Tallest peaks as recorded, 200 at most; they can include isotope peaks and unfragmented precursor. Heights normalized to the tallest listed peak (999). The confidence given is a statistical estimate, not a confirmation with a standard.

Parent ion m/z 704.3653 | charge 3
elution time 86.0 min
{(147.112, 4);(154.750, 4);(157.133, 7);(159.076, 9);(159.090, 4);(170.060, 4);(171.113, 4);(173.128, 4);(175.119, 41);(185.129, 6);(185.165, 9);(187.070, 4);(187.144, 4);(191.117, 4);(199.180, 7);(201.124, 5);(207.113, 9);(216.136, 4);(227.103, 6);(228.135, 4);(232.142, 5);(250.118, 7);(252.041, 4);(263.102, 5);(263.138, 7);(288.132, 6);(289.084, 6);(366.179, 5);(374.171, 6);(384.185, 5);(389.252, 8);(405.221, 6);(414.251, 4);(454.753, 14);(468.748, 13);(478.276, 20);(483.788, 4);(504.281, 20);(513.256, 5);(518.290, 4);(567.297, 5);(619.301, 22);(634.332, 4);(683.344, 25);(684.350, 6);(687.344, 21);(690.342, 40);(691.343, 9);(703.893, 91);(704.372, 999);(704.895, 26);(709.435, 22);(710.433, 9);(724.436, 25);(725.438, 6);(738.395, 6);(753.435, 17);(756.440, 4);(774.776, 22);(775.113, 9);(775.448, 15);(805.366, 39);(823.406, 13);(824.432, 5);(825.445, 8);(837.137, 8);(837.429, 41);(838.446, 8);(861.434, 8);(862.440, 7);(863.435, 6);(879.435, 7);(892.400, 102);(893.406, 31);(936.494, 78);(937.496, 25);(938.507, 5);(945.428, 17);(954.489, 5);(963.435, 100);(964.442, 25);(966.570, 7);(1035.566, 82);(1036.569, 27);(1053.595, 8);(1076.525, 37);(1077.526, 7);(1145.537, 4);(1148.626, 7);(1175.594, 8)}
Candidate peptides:
1) LDHPGIGFVVLASDADDTLR (prob. 99%)
Mods: none
Molecular formula: C93H147N25O31
Calculated monoisotopic mass: 2110.0695 Da
Precursor error: +2.2 ppm
Matched intensity: 34%
Bond coverage: 12 of 19
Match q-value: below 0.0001
Organism: Paracoccus denitrificans
Neutral mass: 2110.074 Da
Interpreted peaks: LA-CO internal (157.133), AS internal (159.076), GI internal (171.113), y1 (175.119), LA internal (185.129), DA internal (187.070), a2 (201.124), GIG internal (228.135), b3 (366.179), y3 (389.252), b9 2+ (468.748), y4 (504.281), b10 2+ (518.290), y5 (619.301), y6 (690.342), y6 isotope (691.343), y7 (805.366), b8 (837.429), y8 (892.400), y8 isotope (893.406), b9 (936.494), b9 isotope (937.496), b9 2nd isotope (938.507), y9-H2O (945.428), y9 (963.435), y9 isotope (964.442), b10 (1035.566), b10 isotope (1036.569), y10 (1076.525), y10 isotope (1077.526), y11 (1175.594)

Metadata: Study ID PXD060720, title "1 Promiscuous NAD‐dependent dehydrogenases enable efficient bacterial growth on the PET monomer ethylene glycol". Sample organism: Paracoccus denitrificans SD1. The sample: material: cells. enzyme=trypsin. Spectra were acquired by HCD fragmentation; the instrument was Orbitrap Exploris 480.